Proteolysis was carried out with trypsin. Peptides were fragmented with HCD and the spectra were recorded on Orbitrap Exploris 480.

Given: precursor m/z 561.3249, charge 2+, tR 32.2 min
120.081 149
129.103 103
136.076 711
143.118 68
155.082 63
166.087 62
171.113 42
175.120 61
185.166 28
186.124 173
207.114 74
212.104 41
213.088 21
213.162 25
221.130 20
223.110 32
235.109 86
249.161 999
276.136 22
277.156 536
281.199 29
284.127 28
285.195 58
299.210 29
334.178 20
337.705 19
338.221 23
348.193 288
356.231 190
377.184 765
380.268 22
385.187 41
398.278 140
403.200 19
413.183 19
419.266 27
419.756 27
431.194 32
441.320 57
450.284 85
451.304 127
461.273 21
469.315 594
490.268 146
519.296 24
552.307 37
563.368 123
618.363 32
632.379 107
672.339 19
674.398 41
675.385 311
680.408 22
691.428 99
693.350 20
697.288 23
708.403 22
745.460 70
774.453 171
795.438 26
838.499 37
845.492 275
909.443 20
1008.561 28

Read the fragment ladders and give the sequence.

Precursor at m/z 561.3249 and 2+, hence neutral mass 1120.635 Da.

y series, C-terminal end first, starting from the mass of water plus a proton (19.018):
y1 166.087: +147.069 = F
y2 223.110: +57.023 = G
y4 377.184: +154.074 = a gap (could be G + P, in either order)
y5 490.268: +113.084 = L/I
y6 618.363: +128.095 = K
y7 675.385: +57.022 = G
y8 774.453: +99.068 = V
y9 845.492: +71.039 = A
y10 1008.561: +163.069 = Y
Delta mass, final y ion to intact peptide (MH+): 113.08 = L/I

b ladder from the N-terminus, baseline proton = 1.007:
b2 277.156: +276.149 = a gap (could be L/I + Y, in either order)
b3 348.193: +71.037 = A
b ion 632.379: +284.186 = a gap (could be K + R, in either order)
b ion 745.460: +113.081 = L/I

These steps get as far as LYAVGKL[154.074 Da]GF, leaving the gaps open. Read L as L or I.

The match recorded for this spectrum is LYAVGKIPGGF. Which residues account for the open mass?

154.074: PG, 154.074 by calculation
Total: 1120.628 Da calculated, 1120.635 Da from the precursor.

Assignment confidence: 0.99
Annotation:
* 166.087 = y(1)+
* 223.110 = y(2)+
* 377.184 = y(4)+
* 490.268 = y(5)+
* 618.363 = y(6)+
* 675.385 = y(7)+
* 774.453 = y(8)+
* 845.492 = y(9)+
* 1008.561 = y(10)+
* 277.156 = b(2)+
* 348.193 = b(3)+
* 632.379 = b(6)+
* 745.460 = b(7)+
* 249.161 = a(2)+
* 143.118 = internal-AV-CO
* 155.082 = internal-PG
* 171.113 = internal-AV
* 186.124 = internal-GK
* 207.114 = internal-YA-CO
* 212.104 = internal-PGG
* 235.109 = internal-YA
* 285.195 = internal-VGK
* 299.210 = internal-GKI
* 334.178 = internal-YAV
* 356.231 = internal-AVGK
* 398.278 = internal-VGKI
* 120.081 = Imm-F
* 136.076 = Imm-Y